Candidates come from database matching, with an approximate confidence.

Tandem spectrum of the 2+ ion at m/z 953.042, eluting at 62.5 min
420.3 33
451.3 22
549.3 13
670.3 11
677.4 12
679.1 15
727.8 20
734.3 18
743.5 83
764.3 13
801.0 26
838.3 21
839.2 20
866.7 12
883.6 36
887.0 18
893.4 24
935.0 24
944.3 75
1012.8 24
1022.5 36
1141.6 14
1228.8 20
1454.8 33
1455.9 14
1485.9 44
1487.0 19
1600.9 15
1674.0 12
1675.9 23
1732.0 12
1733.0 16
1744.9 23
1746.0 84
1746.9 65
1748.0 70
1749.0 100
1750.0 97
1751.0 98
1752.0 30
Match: [TMTpro]-DEQSEEK[TMTpro]K[TMTpro]
Estimated confidence: secure, 99%
Explained intensity: 42% | Bonds covered: 7 of 7 | Protein: Myosin-9 (MYH9, P35579) | Location: 1577-1584 | Protein's organism: Homo sapiens | Precursor neutral mass: 1904.069 Da | Residues whose order the peaks leave open: none
Labelled peaks:
420.3 33 b1
451.3 22 y1
549.3 13 b2
670.3 11 unassigned
677.4 12 b3
679.1 15 y6^2+
727.8 20 b7^2+
734.3 18 unassigned
743.5 83 y7^2+
764.3 13 b4
801.0 26 unassigned
838.3 21 unassigned
839.2 20 unassigned
866.7 12 y2-17
883.6 36 y2
887.0 18 unassigned
893.4 24 b5
935.0 24 unassigned
944.3 75 precursor-18^2+
1012.8 24 y3
1022.5 36 b6
1141.6 14 y4
1228.8 20 y5
1454.8 33 b7
1455.9 14 b7 iso1
1485.9 44 y7
1487.0 19 y7 iso1
1600.9 15 unassigned
1674.0 12 unassigned
1675.9 23 unassigned
1732.0 12 unassigned
1733.0 16 unassigned
1744.9 23 unassigned
1746.0 84 unassigned
1746.9 65 unassigned
1748.0 70 unassigned
1749.0 100 unassigned
1750.0 97 unassigned
1751.0 98 unassigned
1752.0 30 unassigned

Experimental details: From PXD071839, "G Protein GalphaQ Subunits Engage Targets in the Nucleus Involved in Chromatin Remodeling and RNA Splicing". The sample was sourced from Homo sapiens. Recorded for this sample: strain: HEK293A; material: cells; extract: streptavidin pulldown of biotinylated proteins; multiplexed conditions: Galphaq(Q209L)-TurboID, Galphaq(wild type)-TurboID, TurboID-CaaX control. Cleaved with trypsin. Spectra were recorded on Orbitrap Fusion using CID fragmentation. The fragment scans are low resolution (about ±0.5 m/z).